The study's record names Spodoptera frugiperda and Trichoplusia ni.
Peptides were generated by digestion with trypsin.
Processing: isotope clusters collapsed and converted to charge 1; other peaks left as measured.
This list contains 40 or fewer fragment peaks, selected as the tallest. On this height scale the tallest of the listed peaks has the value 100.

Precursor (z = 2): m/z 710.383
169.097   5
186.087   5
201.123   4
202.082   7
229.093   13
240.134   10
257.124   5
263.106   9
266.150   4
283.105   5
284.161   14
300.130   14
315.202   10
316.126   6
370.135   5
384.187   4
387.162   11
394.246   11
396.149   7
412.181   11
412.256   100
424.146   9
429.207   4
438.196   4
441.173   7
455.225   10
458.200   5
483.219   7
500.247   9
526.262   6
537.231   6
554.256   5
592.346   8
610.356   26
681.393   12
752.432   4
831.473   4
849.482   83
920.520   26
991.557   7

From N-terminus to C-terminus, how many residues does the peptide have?
Peptide length = 15 residues.

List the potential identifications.
LSNNAAPAAPTPPAK
Match confidence: 99%
Other contenders: none

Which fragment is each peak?
169.097 [int AP] | 186.087 [int NA] | 201.123 [b2] | 202.082 [int SN] | 229.093 [int NN] | 240.134 [int AAP] | 257.124 [int NAA] | 266.150 [int PPA] | 300.130 [int NNA] | 315.202 [y3] | 316.126 [int SNN] | 387.162 [int SNNA] | 394.246 [y4-18] | 412.181 [b4-17] | 412.256 [y4] | 429.207 [b4] | 483.219 [b5-17] | 500.247 [b5] | 554.256 [b6-17] | 592.346 [y6-18] | 610.356 [y6] | 681.393 [y7] | 752.432 [y8] | 831.473 [y9-18] | 849.482 [y9] | 920.520 [y10] | 991.557 [y11]

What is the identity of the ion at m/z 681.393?
At m/z 681.393: y7, corresponding to the last 7 residues (APTPPAK), charge 1+.

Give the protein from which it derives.
Uncharacterized protein LOC118277105 isoform X2 (LOC118277105, A0A9R0DRT0, Spodoptera frugiperda), residues 400 to 414.